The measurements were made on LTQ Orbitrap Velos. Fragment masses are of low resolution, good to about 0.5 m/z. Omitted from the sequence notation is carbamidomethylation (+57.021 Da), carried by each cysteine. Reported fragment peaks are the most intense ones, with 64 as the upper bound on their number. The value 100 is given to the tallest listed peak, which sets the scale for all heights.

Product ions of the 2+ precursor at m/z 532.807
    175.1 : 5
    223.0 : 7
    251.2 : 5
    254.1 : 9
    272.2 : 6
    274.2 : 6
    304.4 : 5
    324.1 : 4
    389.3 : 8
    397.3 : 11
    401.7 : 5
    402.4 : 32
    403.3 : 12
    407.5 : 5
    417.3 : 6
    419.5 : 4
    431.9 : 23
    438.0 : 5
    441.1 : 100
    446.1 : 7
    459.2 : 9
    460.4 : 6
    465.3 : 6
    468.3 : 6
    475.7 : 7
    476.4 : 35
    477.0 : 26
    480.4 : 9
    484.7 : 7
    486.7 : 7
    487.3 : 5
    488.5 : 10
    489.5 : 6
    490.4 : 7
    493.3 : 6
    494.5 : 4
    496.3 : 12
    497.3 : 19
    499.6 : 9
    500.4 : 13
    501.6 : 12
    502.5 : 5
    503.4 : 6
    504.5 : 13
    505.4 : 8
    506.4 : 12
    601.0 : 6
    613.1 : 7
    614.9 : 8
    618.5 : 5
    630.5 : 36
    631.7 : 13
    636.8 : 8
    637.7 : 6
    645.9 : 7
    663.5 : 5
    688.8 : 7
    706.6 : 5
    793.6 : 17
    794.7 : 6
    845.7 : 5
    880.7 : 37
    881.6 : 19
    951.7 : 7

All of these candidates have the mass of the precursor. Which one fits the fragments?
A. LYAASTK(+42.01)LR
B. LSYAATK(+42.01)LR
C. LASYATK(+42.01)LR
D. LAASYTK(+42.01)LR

Answer: C (LASYATK(+42.01)LR).

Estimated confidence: near certain
Fragment annotation: 175.1: y1, 254.1: b3-H2O, 272.2: b3, 389.3: b7(2+), 397.3: y6(2+), 417.3: b4-H2O, 431.9: y7-H2O(2+), 441.1: y7(2+), 476.4: y8(2+), 488.5: b5-H2O, 506.4: b5, 630.5: y5, 631.7: y5 13C, 793.6: y6, 794.7: y6 13C, 880.7: y7, 881.6: y7 13C, 951.7: y8